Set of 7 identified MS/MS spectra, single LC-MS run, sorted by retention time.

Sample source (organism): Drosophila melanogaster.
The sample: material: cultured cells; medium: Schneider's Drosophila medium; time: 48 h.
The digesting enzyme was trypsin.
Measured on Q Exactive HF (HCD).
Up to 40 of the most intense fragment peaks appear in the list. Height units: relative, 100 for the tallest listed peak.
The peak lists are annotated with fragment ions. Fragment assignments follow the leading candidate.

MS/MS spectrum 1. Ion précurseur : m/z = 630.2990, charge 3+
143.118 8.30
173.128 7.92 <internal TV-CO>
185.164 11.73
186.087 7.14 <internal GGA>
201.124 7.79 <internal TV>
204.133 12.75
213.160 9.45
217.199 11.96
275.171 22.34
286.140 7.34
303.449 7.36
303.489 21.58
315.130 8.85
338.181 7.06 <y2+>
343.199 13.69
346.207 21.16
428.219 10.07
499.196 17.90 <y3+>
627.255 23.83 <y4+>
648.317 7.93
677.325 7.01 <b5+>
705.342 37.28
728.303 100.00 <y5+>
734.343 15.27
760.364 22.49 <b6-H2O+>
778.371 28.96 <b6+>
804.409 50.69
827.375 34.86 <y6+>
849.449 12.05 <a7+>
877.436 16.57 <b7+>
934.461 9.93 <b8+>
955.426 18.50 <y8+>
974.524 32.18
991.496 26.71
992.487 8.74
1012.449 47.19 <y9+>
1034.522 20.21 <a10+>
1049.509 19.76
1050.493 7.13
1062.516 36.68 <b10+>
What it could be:
1. EYRDLTVGGAVTQC[+58.0055]YR [0.90]
Protein match: Large ribosomal subunit protein eL20 (RpL18A, P41093)
Observed mass: 1887.875 Da
Further peaks fit a co-eluting peptide: ATIGIVGGSDLEK, 2+, precursor 630.35. Ions: 343.199 is b4+, 648.317 is y6+, 705.342 is y7+, 804.409 is y8+

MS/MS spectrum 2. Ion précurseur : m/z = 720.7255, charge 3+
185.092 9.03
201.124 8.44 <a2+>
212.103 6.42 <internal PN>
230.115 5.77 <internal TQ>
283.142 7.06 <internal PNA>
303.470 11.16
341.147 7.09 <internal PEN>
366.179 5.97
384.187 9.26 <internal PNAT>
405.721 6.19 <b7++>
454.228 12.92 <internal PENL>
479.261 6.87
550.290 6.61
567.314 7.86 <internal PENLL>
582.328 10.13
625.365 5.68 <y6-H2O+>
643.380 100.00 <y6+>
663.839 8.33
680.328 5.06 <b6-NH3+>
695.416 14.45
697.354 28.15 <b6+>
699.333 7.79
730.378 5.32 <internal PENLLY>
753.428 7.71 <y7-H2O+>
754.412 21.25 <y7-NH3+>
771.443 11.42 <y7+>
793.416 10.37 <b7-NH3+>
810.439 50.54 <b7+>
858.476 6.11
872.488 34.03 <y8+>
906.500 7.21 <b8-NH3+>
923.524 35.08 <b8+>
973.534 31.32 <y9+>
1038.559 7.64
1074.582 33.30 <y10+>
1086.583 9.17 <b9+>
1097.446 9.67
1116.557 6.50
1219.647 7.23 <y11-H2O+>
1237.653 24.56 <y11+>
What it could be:
1. DLKPENLLYTTTQPNATLK [0.90]
Modified residues: none
Elemental formula: C96H158N24O32
Bond coverage: 8 of 18
Observed mass: 2159.155 Da

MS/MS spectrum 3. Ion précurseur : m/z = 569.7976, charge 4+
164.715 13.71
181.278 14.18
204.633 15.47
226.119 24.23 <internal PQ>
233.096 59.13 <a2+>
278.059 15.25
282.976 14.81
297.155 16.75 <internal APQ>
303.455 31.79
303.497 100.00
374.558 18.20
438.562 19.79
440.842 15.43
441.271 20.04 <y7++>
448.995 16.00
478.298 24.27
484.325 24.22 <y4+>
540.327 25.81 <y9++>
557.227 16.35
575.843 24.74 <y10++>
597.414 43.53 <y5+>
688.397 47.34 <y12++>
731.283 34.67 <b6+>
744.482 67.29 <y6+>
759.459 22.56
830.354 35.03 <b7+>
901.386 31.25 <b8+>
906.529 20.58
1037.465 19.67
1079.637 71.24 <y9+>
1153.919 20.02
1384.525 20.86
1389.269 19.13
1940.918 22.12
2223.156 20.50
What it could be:
1. C[+58.0055]VAFHDVAPQAPTHFLVIPR [0.90]
Protein match: Histidine triad nucleotide binding protein 1, isoform A (HINT1, Q8STA5)
Observed mass: 2275.161 Da

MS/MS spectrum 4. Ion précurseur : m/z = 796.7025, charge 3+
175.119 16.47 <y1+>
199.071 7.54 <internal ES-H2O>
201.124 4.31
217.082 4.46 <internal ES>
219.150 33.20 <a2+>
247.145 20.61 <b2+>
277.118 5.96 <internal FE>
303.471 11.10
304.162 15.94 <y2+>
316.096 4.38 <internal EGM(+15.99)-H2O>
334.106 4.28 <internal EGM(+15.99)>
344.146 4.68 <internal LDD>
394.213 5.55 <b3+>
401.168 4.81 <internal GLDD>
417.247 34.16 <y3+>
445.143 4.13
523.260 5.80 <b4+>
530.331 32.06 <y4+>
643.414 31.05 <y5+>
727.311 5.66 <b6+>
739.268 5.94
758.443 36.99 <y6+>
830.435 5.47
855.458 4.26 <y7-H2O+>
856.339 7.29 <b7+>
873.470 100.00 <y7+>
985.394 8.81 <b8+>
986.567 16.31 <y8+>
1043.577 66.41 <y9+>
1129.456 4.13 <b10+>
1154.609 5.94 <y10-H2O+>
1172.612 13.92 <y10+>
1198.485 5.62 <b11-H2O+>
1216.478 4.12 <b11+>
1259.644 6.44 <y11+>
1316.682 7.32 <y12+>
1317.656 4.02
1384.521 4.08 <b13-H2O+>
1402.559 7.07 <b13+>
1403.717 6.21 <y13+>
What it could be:
1. FVFEGM(+15.99)EESGSEGLDDLLLER [0.99]
Modified residues: oxidation on M6
Elemental formula: C103H158N24O39S
Bond coverage: 18 of 20
Protein match: Carnosine dipeptidase 2, isoform A (Cndp2, Q8MT58)
Observed mass: 2387.086 Da

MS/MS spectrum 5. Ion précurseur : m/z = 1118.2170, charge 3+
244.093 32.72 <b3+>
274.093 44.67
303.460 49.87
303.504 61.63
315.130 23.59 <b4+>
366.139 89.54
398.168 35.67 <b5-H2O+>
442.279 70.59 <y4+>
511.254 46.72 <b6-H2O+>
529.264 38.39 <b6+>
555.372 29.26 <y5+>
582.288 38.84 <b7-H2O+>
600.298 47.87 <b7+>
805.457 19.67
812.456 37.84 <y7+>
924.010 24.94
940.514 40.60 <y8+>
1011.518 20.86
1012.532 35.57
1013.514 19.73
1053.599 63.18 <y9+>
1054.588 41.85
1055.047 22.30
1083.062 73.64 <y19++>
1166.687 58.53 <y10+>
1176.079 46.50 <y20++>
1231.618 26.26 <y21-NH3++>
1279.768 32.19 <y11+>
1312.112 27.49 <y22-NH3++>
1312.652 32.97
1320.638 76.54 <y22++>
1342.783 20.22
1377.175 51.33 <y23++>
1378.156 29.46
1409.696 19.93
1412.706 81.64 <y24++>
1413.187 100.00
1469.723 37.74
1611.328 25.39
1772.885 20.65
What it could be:
1. DAGATLAIC[+58.0055]QWGFDDEANHLLLQQELPAVR [0.90]
Observed mass: 3351.629 Da

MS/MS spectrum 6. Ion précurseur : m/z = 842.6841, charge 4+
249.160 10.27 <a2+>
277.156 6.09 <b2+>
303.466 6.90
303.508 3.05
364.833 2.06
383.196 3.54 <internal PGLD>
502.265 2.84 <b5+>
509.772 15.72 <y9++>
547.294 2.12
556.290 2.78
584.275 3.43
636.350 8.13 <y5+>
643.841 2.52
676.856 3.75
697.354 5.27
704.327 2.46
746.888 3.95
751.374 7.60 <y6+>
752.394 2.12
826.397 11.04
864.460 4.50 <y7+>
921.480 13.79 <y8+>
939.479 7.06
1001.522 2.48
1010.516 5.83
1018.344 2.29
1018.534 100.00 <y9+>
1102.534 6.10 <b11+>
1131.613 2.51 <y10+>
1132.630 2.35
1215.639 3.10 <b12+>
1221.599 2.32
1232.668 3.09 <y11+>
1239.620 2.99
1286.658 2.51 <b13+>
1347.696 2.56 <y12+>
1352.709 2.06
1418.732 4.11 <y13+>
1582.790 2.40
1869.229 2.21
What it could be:
1. YLPGAGATEIELATQLSAYADTLPGLDQYAVR [0.90]
Modified residues: none
Elemental formula: C151H235N37O50
Bond coverage: 14 of 31
Protein match: T-complex protein 1 subunit theta (CCT8, Q7K3J0)
Observed mass: 3366.707 Da

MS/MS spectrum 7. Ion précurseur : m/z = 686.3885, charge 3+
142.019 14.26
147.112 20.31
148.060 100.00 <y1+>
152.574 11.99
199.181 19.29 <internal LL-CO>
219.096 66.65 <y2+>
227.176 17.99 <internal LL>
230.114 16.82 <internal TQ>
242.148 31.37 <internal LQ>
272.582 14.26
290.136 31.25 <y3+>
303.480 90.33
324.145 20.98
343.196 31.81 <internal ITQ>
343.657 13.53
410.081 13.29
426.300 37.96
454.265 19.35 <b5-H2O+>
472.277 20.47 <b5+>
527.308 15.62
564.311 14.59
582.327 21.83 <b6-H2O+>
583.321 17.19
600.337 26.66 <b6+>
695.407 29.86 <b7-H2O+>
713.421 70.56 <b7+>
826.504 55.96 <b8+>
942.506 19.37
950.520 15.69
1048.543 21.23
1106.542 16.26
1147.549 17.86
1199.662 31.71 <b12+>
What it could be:
1. TGSLLQLITTNGITQLIAAE [0.90]
Modified residues: none
Elemental formula: C90H157N23O31
Bond coverage: 8 of 19
Protein match: Dihydropteridine reductase (Dhpr, Q9VSU6)
Observed mass: 2056.144 Da